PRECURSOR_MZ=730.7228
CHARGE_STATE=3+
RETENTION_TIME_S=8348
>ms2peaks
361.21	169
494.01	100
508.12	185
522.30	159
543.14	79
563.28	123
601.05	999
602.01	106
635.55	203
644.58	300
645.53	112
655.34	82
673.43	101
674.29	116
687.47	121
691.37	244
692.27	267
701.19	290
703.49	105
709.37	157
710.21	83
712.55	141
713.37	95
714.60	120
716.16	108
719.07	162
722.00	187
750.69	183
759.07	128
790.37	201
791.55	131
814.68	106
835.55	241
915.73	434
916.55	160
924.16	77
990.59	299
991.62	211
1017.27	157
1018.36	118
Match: [+229.1629]-DRLALSEADSLVQSDVSR (fairly high)
PTMs: a TMT 6/10/11-plex tag on the N-terminus | Chemical formula: C88[13C]4H157N26[15N]O34 | Monoisotopic mass: 2189.1491 Da | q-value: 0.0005 | Measured neutral mass: 2189.147 Da
Annotation: 601.05 = b9++; 915.73 = b15++; 644.58 = b10++; 990.59 = y9; 701.19 = b11++; 691.37 = y6; 991.62 = y9 M+1; 635.55 = b10-H2O++; 790.37 = y7; 750.69 = b12++; 361.21 = y3; 791.55 = y7 M+1; 563.28 = y5; 674.29 = y6-NH3; 814.68 = b13++; 543.14 = b8++

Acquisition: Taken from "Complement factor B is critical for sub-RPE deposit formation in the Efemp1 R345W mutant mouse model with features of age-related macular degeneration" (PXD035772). The biological material was derived from Mus musculus. Peptides were generated by digestion with trypsin. Acquired on Orbitrap Fusion Lumos with CID. Fragment tolerance: 0.5 m/z.